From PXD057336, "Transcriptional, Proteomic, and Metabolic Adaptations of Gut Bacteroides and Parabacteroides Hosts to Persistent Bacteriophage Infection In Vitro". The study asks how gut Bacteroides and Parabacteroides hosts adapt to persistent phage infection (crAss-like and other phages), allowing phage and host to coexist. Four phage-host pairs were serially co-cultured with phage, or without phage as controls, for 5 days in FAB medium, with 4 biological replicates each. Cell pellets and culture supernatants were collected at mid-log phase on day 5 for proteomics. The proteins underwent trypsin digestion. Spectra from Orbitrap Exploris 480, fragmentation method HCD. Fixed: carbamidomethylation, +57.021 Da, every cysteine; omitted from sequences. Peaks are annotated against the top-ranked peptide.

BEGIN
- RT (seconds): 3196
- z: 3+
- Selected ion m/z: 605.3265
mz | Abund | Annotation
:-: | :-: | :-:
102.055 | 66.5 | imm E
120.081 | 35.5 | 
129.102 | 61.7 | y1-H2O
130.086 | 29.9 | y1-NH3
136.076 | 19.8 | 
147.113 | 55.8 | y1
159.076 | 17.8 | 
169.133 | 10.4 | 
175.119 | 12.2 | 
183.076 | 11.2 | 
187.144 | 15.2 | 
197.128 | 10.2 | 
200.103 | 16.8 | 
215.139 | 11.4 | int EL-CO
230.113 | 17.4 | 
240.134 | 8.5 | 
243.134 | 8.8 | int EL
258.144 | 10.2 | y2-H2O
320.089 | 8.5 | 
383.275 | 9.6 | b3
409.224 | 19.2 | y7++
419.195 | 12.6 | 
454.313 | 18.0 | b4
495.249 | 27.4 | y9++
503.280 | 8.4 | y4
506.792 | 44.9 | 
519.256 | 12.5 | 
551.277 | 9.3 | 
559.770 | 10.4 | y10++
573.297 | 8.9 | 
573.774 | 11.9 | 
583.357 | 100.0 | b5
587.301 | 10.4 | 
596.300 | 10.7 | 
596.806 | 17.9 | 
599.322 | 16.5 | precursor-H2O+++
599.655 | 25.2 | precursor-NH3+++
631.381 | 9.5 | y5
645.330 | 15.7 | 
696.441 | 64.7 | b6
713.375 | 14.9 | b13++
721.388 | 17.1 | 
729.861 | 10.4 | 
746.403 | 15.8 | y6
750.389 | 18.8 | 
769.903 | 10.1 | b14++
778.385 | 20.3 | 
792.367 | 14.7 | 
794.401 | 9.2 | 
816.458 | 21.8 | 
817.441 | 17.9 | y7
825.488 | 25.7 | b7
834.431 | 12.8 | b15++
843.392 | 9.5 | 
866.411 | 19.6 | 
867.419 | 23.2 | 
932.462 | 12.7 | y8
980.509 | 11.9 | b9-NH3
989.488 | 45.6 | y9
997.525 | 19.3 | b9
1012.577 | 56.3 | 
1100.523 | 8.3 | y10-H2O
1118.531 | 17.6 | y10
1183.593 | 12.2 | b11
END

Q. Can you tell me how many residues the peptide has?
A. A total of 16 residues.

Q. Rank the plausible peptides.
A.
1. RIIAELEGDADKNLEK (prob. 99%)

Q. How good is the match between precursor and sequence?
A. Calculated m/z: 605.3267; error: -0.3 ppm.